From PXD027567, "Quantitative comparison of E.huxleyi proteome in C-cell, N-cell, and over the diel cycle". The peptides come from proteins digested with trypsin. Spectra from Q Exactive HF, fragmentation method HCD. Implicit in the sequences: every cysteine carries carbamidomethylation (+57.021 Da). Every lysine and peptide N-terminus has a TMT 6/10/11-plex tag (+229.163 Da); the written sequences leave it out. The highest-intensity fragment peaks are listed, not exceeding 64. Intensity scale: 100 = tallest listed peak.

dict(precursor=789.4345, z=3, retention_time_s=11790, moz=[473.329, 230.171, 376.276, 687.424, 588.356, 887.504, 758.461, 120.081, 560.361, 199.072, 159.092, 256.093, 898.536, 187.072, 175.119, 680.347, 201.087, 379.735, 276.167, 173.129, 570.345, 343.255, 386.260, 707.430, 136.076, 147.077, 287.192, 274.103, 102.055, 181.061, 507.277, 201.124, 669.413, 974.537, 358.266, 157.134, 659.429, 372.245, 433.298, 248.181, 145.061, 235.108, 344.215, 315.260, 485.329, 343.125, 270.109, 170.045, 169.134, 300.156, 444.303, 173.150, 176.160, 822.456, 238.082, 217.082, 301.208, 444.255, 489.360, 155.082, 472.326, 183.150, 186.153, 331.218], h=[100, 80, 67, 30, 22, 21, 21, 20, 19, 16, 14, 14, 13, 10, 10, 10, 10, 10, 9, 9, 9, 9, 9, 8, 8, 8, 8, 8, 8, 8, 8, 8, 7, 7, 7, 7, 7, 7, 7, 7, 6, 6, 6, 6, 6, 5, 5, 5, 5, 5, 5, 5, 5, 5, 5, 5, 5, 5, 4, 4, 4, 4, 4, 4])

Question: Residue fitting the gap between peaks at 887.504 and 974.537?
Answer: gap=87.033; residue=serine (S); residue mass=87.032

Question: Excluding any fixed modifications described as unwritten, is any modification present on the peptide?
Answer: No.

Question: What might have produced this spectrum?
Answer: {"LTGSVAESGESIAIDFSPK": 0.99}

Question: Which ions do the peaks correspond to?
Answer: {"376.276": "y1 +K", "473.329": "y2 +P", "560.361": "y3 +S", "707.430": "y4 +F", "822.456": "y5 +D", "343.255": "b1 +L", "444.303": "b2 +T", "588.356": "b4 +GS", "687.424": "b5 +V", "758.461": "b6 +A", "887.504": "b7 +E", "974.537": "b8 +S", "358.266": "y1-H2O", "570.345": "b4-H2O", "669.413": "b5-H2O", "315.260": "a1", "659.429": "a5", "145.061": "int GS", "173.129": "int SI-CO", "187.072": "int GE", "199.072": "int ES-H2O", "201.087": "int AE", "201.124": "int SI", "217.082": "int ES", "235.108": "int FS", "256.093": "int ESG-H2O", "274.103": "int ESG", "300.156": "int VAE", "102.055": "immonium E", "120.081": "immonium F", "230.171": "intact tag"}